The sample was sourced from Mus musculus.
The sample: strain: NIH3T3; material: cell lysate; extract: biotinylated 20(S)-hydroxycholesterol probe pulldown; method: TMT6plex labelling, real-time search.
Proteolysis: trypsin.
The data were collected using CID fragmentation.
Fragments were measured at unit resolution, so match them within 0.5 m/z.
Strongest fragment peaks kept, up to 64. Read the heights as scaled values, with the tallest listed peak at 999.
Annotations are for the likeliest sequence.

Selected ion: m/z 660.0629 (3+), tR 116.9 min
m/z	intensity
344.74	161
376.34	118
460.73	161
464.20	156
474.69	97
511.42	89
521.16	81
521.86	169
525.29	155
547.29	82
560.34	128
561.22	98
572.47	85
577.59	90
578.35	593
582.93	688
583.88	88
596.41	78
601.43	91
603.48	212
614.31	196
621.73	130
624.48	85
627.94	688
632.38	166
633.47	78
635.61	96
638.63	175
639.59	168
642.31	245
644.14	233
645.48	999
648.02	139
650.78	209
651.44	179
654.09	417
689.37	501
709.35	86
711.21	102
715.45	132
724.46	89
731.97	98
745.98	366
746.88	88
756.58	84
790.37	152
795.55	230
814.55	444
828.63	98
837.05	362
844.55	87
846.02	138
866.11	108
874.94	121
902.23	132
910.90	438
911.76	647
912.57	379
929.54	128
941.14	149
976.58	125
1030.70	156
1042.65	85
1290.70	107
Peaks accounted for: [(344.74, "b2++"), (525.29, "b5++"), (582.93, "b6++"), (601.43, "y5"), (632.38, "b7++"), (654.09, "precursor-H2O+++"), (689.37, "b8++"), (715.45, "y6"), (745.98, "b9++"), (795.55, "b10++"), (814.55, "y7"), (837.05, "b11-H2O++"), (846.02, "b11++"), (929.54, "y8"), (1030.70, "y9"), (1290.70, "y11")]
Ranking:
  [TMT6plex]-K[TMT6plex]TPYTDVNIVTIR - 0.99
Modified residues: a TMT 6/10/11-plex tag on the N-terminus and a TMT 6/10/11-plex tag on K1
Theoretical neutral mass: 1977.1665 Da
Error: +0.2 ppm
Share of listed intensity explained: 32%
Backbone bonds with an ion: 9 of 12
From protein: Isocitrate dehydrogenase [NAD] subunit alpha, mitochondrial (Idh3a, Q9D6R2)
Measured neutral mass: 1977.167 Da
Residues the ladder does not order: K1-T2, P3-Y4, I12-R13